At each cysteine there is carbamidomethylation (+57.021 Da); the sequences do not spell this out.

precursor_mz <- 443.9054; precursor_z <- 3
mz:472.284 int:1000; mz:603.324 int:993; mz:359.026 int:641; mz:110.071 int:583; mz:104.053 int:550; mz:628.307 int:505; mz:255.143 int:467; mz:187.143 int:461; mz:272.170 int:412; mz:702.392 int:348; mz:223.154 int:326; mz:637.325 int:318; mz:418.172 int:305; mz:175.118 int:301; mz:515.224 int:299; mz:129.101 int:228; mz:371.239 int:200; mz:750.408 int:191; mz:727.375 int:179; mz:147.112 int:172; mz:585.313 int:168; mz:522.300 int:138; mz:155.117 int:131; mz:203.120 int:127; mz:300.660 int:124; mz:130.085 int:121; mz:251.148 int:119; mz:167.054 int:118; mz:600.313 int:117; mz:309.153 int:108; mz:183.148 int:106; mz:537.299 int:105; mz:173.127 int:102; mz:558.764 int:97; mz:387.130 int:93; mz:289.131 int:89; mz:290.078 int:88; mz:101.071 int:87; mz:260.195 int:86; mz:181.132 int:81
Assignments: M immonium 104.053, y1 175.118, y2-NH3 255.143, y2 272.170, b2 289.131, CE internal 290.078, y3 371.239, CEP internal 387.130, b3 418.172, y4 472.284, b4 515.224, y5-H2O 585.313, a5 600.313, y5 603.324, b5 628.307, y6 702.392, b6 727.375
Rank 1: KCEPIVMTVPR - 0.99
Modified residues: only the fixed ones; Chemical formula: C57H100N16O16S2; Precursor error: -0.1 ppm; Intensity explained: 57%; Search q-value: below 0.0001; Stretches of unproven order: K1-C2

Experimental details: Material from Sparus aurata was analysed. Sample conditions: material: skin mucus; treatment: hypoxia. The digesting enzyme was trypsin. The mass spectrometer used for acquisition was Q Exactive.